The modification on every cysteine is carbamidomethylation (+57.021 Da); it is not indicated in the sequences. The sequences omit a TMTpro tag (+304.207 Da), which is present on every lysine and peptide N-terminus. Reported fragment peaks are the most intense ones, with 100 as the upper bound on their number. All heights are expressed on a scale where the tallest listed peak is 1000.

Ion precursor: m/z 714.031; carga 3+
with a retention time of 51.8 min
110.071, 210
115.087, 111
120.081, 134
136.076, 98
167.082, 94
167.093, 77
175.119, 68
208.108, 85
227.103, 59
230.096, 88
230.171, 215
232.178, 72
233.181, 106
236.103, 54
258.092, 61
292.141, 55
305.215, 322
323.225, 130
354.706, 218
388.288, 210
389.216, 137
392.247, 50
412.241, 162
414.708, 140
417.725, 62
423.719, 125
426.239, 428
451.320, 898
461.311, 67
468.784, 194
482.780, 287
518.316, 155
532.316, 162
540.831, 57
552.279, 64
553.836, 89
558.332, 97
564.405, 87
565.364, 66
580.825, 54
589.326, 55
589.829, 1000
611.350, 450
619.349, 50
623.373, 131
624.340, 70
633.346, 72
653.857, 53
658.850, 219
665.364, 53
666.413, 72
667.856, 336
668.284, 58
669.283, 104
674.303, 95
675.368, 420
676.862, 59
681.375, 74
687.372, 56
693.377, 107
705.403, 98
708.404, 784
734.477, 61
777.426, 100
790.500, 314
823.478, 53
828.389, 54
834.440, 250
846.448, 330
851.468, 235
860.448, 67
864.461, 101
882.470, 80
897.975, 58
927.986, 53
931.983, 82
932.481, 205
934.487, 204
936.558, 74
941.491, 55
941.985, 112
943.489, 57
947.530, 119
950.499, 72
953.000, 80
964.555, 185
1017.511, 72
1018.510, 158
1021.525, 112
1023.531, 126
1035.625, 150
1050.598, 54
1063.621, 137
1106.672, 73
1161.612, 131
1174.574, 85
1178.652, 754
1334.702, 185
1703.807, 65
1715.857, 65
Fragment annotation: b7²⁺ (589.829), y1 (451.320), y3 (708.404), b7 (1178.652), y2 (611.350), b4²⁺ (426.239), b9-H3PO4²⁺ (667.856), cleaved tag (305.215), b5²⁺ (482.780), b4-NH3 (834.440), b4 (851.468), y3²⁺ (354.706), b9-H3PO4 (1334.702), b5 (964.555), b6²⁺ (532.316), a6 (1035.625), y4-H3PO4²⁺ (389.216), b6 (1063.621), Imm-F (120.081), b5-NH3 (947.530), y5-H3PO4 (864.461), y4-H3PO4 (777.426), b3-NH3 (705.403), b2-NH3 (558.332), PC-CO internal (230.096), parent-H3PO4³⁺ (681.375), a5 (936.558), b8²⁺ (633.346), b8-H2O²⁺ (624.340), b1 (461.311), b4-NH3²⁺ (417.725), PC internal (258.092), b7-H2O²⁺ (580.825), a4 (823.478)
Hits:
* RNFELVDSS[Phospho]PCK | strong, 95%
Mods: phosphorylation on S9; Intensity explained: 53%; Backbone bonds with an ion: 9 of 11; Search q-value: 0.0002; Organism: Homo sapiens; Order not fixed by the main ion series: N2-E4

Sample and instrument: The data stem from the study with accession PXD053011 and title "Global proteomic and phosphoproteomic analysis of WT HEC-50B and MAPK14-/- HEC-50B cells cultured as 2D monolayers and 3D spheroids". The sample derives from Homo sapiens. Experimental condition: strain: HEC-50B; material: cells; time: 12 days culture; extract: phosphopeptides (Fe-NTA enrichment); mixed conditions: wild type and MAPK14 knockout, 2D monolayer and 3D spheroid; fraction: 3. The proteins were cleaved with trypsin. Fragmentation by HCD; spectra measured on Orbitrap Exploris 480.